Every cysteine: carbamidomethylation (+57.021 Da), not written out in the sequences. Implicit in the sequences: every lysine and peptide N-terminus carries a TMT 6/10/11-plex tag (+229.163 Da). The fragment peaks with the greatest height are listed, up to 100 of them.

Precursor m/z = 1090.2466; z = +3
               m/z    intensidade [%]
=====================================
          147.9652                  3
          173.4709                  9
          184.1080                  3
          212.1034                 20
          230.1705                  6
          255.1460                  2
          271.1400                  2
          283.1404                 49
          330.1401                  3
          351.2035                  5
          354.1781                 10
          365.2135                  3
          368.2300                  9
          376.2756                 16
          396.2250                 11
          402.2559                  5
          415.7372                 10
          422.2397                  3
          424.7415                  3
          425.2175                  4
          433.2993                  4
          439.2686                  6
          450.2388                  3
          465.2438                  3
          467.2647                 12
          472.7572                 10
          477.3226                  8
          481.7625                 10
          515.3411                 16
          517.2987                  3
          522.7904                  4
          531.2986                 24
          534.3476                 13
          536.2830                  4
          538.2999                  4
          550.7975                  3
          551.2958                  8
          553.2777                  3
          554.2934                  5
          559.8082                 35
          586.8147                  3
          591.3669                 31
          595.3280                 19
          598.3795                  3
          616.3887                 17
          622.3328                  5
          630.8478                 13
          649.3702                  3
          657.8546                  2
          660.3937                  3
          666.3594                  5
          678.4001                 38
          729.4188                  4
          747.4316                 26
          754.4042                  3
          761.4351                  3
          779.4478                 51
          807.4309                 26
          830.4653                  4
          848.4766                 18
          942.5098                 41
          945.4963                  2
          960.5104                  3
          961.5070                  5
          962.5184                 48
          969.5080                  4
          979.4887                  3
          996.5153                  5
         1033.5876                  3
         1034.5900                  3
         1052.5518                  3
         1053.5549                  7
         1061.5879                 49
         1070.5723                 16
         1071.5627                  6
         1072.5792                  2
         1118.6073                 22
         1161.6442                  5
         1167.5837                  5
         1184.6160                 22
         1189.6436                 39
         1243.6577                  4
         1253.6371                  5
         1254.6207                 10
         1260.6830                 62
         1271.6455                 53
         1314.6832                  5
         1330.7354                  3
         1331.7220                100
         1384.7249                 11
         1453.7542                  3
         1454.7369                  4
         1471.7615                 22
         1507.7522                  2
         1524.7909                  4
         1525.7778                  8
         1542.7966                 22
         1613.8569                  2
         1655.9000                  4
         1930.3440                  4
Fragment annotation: 376.28 y1 +K, 477.32 y2 +T, 534.35 y3 +G, 591.37 y4 +G, 678.40 y5 +S, 779.45 y6 +T, 942.51 y7 +Y, 1070.57 y8 +Q, 1184.62 y9 +N, 1271.65 y10 +S, 1384.72 y11 +L, 1471.76 y12 +S, 1655.90 y14 +IA, 969.51 y17++ +PNA, 402.26 b2 +TA, 515.34 b3 +L, 616.39 b4 +T, 747.43 b5 +M, 848.48 b6 +T, 962.52 b7 +N, 1061.59 b8 +V, 1118.61 b9 +G, 1189.64 b10 +A, 1260.68 b11 +A, 1331.72 b12 +A, 1613.86 b15 +PNA, 660.39 y5-H2O, 761.44 y6-H2O, 1052.55 y8-H2O, 1053.55 y8-NH3, 1167.58 y9-NH3, 1253.64 y10-H2O, 1254.62 y10-NH3, 1453.75 y12-H2O, 1454.74 y12-NH3, 960.51 y17-H2O++, 996.52 y18-NH3++, 598.38 b4-H2O, 729.42 b5-H2O, 830.47 b6-H2O, 945.50 b7-NH3, 1243.66 b11-NH3, 1314.68 b12-NH3, 1525.78 b14-NH3, 1033.59 a8, 184.11 int PN-CO, 212.10 int PN, 271.14 int NVG, 283.14 int APN, 330.14 int SNQ, 354.18 int AAPN, 396.23 int PNAI, 467.26 int PNAIA, 554.29 int PNAIAS, 230.17 tag ion, 1034.59 a8 isotope
Best candidate: TALTMTNVGAAAPNAIASLSNQYTSGGTK [0.99]
Modified residues: only the fixed ones | Explained intensity: 75% | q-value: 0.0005

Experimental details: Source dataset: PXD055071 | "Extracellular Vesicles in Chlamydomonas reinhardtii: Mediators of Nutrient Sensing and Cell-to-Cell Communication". The sample analysed here came from Chlamydomonas reinhardtii. Sample details: material: extracellular vesicles from culture medium. Digestion of the proteins employed trypsin. These are HCD spectra acquired on Orbitrap Fusion.